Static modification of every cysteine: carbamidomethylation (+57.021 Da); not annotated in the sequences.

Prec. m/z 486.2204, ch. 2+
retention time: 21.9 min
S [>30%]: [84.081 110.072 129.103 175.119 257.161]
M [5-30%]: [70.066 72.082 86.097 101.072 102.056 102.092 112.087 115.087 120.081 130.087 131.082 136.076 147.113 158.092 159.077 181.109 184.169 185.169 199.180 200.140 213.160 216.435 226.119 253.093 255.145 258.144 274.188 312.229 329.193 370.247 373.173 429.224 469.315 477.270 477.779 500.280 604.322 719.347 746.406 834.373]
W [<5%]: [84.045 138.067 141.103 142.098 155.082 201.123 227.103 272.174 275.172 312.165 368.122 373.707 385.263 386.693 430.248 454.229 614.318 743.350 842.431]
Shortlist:
1. HDDFQGPR - 0.99
PTMs: none
Elemental formula: C41H58N14O14
Monoisotopic mass: 970.4257 Da
Mass error: +0.6 ppm
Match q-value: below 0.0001
Protein: Myosin motor domain-containing protein (Esi_0021_0069, D7FR52)
Protein's organism: Ectocarpus siliculosus
Neutral mass: 970.426 Da
Labelled peaks:
175.119,y1
272.174,y2
329.193,y3
604.322,y5
719.347,y6
834.373,y7
253.093,b2
368.122,b3
158.092,y1-NH3
255.145,y2-NH3
312.165,y3-NH3
70.066,P immonium
84.045,Q-NH3 immonium
101.072,Q immonium
110.072,H immonium
112.087,R-NH3 immonium
120.081,F immonium

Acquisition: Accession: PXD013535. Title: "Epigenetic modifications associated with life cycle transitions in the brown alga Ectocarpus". Species sampled: Ectocarpus siliculosus. Histones acid-extracted from isolated nuclei, TCA-precipitated, separated on 14% SDS-PAGE; bands excised and digested with trypsin/LysC (or chymotrypsin, ArgC, elastase); nanoLC-MS/MS on Q Exactive HF-X or TripleTOF 6600, Mascot search. Recorded for this sample: strain: Ec32; material: histones from isolated nuclei; extract: acid-extracted histones, SDS-PAGE gel band, protease digest. Proteins were subjected to digestion with trypsin. Acquired on Q Exactive HF-X with HCD.